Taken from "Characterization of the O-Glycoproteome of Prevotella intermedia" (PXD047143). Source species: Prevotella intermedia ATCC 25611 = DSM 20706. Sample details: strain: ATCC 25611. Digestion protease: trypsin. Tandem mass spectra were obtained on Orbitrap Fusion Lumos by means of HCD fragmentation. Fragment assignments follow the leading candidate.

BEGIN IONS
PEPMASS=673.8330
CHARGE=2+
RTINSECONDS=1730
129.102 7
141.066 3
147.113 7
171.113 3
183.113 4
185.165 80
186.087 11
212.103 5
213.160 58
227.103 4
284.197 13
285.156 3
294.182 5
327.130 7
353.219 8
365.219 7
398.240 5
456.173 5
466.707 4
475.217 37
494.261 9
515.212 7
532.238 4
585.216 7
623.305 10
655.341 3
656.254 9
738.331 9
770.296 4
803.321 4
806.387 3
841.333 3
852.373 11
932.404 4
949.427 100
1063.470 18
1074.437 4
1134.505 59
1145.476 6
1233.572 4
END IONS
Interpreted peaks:
949.43,y8
185.17,a2
1134.51,y10
213.16,b2
475.22,y8^2
1063.47,y9
284.20,b3
852.37,y7
186.09,AN internal
623.31,y5
656.25,PNDEEA internal
494.26,y4
738.33,y6
585.22,PNDEE internal
129.10,y1-H2O
327.13,PND internal
365.22,y3
147.11,y1
294.18,y2
398.24,b4
212.10,NP internal
456.17,PNDE internal
466.71,y8-NH3^2
1233.57,y11
532.24,y9^2
932.40,y8-NH3
285.16,VAN internal
171.11,VA internal
Peptide matches:
- LVANPNDEEAFK: 0.99
Formula: C59H91N15O21
Intensity explained: 90%
Precursor neutral mass: 1345.651 Da
Order not shown by the fragments: none